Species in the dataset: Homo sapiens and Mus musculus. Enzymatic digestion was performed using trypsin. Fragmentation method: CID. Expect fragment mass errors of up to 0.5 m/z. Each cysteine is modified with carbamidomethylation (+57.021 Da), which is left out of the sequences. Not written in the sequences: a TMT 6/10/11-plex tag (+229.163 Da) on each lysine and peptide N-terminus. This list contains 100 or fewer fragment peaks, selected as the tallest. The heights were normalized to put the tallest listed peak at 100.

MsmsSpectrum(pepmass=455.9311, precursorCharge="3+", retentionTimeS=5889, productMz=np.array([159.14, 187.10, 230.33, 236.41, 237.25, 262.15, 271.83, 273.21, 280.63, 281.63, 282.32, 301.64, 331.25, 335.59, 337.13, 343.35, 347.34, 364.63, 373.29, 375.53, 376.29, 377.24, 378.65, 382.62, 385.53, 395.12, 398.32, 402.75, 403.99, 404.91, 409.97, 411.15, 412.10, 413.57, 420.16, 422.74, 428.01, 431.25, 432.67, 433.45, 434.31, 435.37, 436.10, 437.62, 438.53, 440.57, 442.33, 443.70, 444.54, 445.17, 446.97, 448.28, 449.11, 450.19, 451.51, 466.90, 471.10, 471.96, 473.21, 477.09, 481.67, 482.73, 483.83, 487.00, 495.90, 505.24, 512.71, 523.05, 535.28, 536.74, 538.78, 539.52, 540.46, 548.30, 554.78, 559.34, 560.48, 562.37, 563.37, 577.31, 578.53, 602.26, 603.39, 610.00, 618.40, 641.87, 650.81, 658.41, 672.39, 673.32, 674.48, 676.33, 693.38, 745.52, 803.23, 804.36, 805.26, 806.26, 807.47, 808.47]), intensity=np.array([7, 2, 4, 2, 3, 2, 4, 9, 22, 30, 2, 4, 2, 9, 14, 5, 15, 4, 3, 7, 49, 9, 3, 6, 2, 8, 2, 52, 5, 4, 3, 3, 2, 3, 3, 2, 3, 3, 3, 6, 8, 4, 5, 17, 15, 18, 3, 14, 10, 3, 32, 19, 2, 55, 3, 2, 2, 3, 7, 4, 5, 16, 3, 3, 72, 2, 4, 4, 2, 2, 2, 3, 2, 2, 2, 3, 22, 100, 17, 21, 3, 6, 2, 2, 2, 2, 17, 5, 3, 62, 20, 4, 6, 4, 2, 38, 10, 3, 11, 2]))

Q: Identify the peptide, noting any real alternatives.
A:
1. LMQAMWK: very high, 99%

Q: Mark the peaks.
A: y1 = 376.29 | y2 = 562.37 | y2++ = 281.63 | y3 = 693.38 | y3++ = 347.34 | y5++ = 446.97 | b1 = 343.35 | b3 = 602.26 | b4 = 673.32 | b4++ = 337.13 | b5 = 804.36 | b5++ = 402.75 | b6++ = 495.90 | precursor-H2O+++ = 450.19 | immonium W = 159.14 | y1 13C = 377.24 | y2 13C = 563.37 | b3 13C = 603.39 | b4 13C = 674.48 | b5 13C = 805.26

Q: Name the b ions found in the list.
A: b1, b3, b4, b5 and b6.

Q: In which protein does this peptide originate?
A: Calcium uptake protein 1, mitochondrial (MICU1, Q9BPX6, Homo sapiens), residues 456 to 462; the same sequence is also encoded elsewhere (other genes: 1).

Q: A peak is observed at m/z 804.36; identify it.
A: m/z 804.36 is labelled b5, which refers to the first 5 residues (LMQAM), charge 1+.